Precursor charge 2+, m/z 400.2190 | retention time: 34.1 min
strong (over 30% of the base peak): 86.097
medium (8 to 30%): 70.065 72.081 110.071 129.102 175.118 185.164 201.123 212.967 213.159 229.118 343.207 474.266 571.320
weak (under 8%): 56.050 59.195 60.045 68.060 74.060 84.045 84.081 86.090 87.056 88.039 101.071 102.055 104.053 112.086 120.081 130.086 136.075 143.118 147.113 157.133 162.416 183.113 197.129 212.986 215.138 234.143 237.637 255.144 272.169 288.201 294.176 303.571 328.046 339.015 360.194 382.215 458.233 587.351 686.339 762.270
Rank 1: LDIDAPR
Match confidence: 99%
Formula: C34H58N10O12 | Calculated mass: 798.4236 Da | Precursor error: -0.2 ppm | Share of listed intensity explained: 49% | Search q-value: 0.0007 | From protein: SEC14-like protein 1 (SEC14L1, A0A3Q1LUY5)
Explained peaks: {"y1": 175.12, "y2": 272.17, "y3": 343.21, "y4": 458.23, "y5": 571.32, "y6": 686.34, "b2": 229.12, "y2-17": 255.14, "a2": 201.12, "Imm-P": 70.07, "Imm-L/I": 86.10, "Imm-D": 88.04, "Imm-R-17": 112.09}

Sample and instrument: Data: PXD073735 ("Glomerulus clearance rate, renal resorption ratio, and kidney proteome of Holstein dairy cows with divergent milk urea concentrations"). This one is from Bos taurus. Sample details: strain: German Holstein; material: kidney cortex and medulla; medium: total mixed ration, 15% crude protein. Protein cleavage by trypsin. What were the spectra measured on? Q Exactive HF.